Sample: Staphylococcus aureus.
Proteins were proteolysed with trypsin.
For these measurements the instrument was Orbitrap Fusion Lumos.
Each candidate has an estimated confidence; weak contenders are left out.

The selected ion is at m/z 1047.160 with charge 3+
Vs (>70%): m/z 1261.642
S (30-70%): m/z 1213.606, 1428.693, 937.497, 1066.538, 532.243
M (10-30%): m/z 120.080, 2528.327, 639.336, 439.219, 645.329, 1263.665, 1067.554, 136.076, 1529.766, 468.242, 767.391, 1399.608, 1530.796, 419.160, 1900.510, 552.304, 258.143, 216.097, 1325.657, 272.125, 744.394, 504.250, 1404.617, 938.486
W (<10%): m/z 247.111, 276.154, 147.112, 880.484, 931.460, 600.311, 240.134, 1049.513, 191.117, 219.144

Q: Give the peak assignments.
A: 147.112 = y1 +K; 276.154 = y2 +E; 439.219 = y3 +Y; 552.304 = y4 +L; 639.336 = y5 +S; 767.391 = y6 +Q; 880.484 = y7 +L; 937.497 = y8 +G; 1066.538 = y9 +E; 1213.606 = y10 +F; 1428.693 = y12 +SQ; 1529.766 = y13 +T; 272.125 = b3 +GDV; 419.160 = b4 +M(ox); 532.243 = b5 +L; 645.329 = b6 +I; 744.394 = b7 +V; 258.143 = y2-H2O; 1049.513 = y9-NH3; 468.242 = b5-CH4SO; 504.250 = a5; 216.097 = int. NT; 247.111 = int. VM(ox); 120.080 = imm(F); 136.076 = imm(Y)

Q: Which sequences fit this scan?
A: GDVM(ox)LIVNTASEC(cam)GFTSQFEGLQSLYEK
Est. probability: 0.99
Other candidates: nothing close

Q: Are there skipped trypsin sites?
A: Missed cleavages: none.